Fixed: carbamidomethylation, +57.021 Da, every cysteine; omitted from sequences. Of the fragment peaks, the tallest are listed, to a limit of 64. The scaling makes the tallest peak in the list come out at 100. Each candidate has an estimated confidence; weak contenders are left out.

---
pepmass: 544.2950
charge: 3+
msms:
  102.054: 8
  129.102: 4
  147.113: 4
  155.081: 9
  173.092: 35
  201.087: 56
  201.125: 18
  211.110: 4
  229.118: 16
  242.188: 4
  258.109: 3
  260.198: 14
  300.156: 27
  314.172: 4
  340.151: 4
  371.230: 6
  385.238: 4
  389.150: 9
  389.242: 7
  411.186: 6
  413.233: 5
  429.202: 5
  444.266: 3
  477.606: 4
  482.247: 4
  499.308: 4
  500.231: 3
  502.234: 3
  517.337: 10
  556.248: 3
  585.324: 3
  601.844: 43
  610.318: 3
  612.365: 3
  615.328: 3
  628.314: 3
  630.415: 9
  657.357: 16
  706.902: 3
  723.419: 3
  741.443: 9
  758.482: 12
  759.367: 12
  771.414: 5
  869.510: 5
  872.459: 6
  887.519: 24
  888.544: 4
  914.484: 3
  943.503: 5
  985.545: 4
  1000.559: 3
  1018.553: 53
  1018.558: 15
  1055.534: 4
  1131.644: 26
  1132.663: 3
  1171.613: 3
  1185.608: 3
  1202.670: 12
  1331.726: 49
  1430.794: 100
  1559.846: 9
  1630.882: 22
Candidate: AEVEAIMEQLKELK [99%]
Modifications: none; Molecular formula: C71H123N17O24S; Theoretical neutral mass: 1629.8648 Da; Share of listed intensity explained: 80%; Bonds covered: 13 of 13; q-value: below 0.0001; Observed mass: 1629.863 Da; Residues the ladder does not order: none
Peak assignments: 102.054 E immonium, 129.102 y1-H2O, 147.113 y1, 173.092 a2, 201.087 b2, 201.125 internal EV-CO, 211.110 internal EV-H2O, 229.118 internal EV, 242.188 y2-H2O, 258.109 internal EQ, 260.198 y2, 300.156 b3, 314.172 internal EAI, 371.230 y3-H2O, 389.150 internal MEQ, 389.242 y3, 411.186 b4-H2O, 429.202 b4, 444.266 y7++, 477.606 y12+++, 500.231 b5, 502.234 internal IMEQ, 517.337 y4, 601.844 y10++, 630.415 y5, 657.357 y11-H2O++, 706.902 y12-H2O++, 741.443 y6-NH3, 758.482 y6, 771.414 y13-H2O++, 869.510 y7-H2O, 887.519 y7, 1000.559 y8-H2O, 1018.558 y8, 1131.644 y9, 1202.670 y10, 1331.726 y11, 1430.794 y12, 1559.846 y13, 1630.882 parent

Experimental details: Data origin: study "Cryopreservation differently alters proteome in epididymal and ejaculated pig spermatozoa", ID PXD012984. Derived from Sus scrofa domesticus. Sample details: material: spermatozoa. The protease used was trypsin. Measurements were performed with TripleTOF 5600 as the instrument.